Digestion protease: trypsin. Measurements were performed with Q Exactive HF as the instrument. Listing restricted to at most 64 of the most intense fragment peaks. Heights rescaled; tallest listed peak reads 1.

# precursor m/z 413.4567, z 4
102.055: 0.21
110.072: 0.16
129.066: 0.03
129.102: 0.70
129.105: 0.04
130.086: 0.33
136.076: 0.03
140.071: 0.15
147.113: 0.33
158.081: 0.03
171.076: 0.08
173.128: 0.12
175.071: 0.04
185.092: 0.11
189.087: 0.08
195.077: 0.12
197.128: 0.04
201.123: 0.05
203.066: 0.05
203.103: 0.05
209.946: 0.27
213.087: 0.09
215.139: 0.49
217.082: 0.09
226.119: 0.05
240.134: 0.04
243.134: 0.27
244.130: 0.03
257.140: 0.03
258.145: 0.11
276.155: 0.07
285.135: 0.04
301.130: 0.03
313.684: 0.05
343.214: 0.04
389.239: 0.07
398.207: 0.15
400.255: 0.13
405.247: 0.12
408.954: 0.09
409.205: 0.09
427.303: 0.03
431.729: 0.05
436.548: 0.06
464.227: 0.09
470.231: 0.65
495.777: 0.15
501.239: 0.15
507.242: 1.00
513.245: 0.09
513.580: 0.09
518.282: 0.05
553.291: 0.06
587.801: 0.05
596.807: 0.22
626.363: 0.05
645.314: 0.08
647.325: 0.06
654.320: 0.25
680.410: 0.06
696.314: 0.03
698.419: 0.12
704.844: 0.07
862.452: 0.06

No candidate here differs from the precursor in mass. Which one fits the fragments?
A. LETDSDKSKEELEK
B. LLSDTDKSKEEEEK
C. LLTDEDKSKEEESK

The answer is A. In terms of matched b and y ions, the counts are 17 for A, 5 for B and 2 for C.

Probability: 99%
Fragment matches: 147.113 y1 | 276.155 y2 | 389.239 y3 | 518.282 y4 | 647.325 y5 | 862.452 y7 | 431.729 y7(2+) | 495.777 y8(2+) | 553.291 y9(2+) | 596.807 y10(2+) | 398.207 y10(3+) | 654.320 y11(2+) | 436.548 y11(3+) | 704.844 y12(2+) | 470.231 y12(3+) | 513.245 y13(3+) | 243.134 b2 | 129.102 y1-H2O | 130.086 y1-NH3 | 258.145 y2-H2O | 587.801 y10-H2O(2+) | 645.314 y11-H2O(2+) | 215.139 a2 | 408.954 precursor-H2O(4+) | 409.205 precursor-NH3(4+) | 175.071 internal DS-CO | 189.087 internal TD-CO | 203.066 internal DS | 217.082 internal TD | 244.130 internal DK | 102.055 Imm-E | 513.580 y13(3+)+i